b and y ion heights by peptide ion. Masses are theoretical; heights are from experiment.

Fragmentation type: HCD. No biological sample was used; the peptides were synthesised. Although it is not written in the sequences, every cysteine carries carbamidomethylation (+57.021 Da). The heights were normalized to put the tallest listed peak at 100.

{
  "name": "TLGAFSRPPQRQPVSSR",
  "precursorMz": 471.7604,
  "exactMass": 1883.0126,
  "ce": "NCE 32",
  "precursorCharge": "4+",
  "mzs": [175.119,215.139,465.592,514.615,538.294,545.304,557.301,576.318,594.996,673.363],
  "intensities": [2,4,2,5,5,2,100,5,7,1],
  "label": ["y1","b2","y12³⁺","y13³⁺","y14³⁺","y5","y15³⁺","y10²⁺","y16³⁺","y6"]
}

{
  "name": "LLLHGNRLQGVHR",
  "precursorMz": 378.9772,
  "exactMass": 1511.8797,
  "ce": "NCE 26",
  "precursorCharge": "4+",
  "mzs": [175.119,227.175,312.178,346.197,391.883,429.578,467.272,468.268,490.281,518.792,551.828,587.321,643.863],
  "intensities": [8,6,3,1,100,28,20,4,3,64,1,35,3],
  "label": ["y1","b2","y2","y9³⁺","y10³⁺","y11³⁺","y12³⁺","y4","y8²⁺","y9²⁺","b10²⁺","y10²⁺","y11²⁺"]
}

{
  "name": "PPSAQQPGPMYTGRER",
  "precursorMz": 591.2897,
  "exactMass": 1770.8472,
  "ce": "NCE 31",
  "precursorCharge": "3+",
  "mzs": [175.119,195.113,282.145,505.248,582.285,609.299,646.314,710.344,745.862,763.373,781.395,789.378,799.375,837.904],
  "intensities": [14,4,7,7,79,7,11,18,21,7,7,57,4,100],
  "label": ["y1","b2","b3","y8²⁺","y10²⁺","b6","y11²⁺","y12²⁺","y13²⁺","b8","y6","y14²⁺","b15²⁺","y15²⁺"]
}

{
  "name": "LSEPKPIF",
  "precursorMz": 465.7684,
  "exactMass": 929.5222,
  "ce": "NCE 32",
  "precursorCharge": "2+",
  "mzs": [166.086,201.123,279.170,376.223,504.318,601.371,652.366,730.413,765.451,817.445],
  "intensities": [100,51,10,99,19,65,16,9,11,32],
  "label": ["y1","b2","y2","y3","y4","y5","b6","y6","b7","y7"]
}

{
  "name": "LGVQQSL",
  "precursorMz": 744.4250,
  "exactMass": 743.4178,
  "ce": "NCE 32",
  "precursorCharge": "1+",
  "mzs": [132.102,171.113,219.134,270.181,347.193,398.240,475.251,526.298,574.320,613.330,631.341],
  "intensities": [24,30,71,71,37,100,13,42,7,21,8],
  "label": ["y1","b2","y2","b3","y3","b4","y4","b5","y5","b6","y6"]
}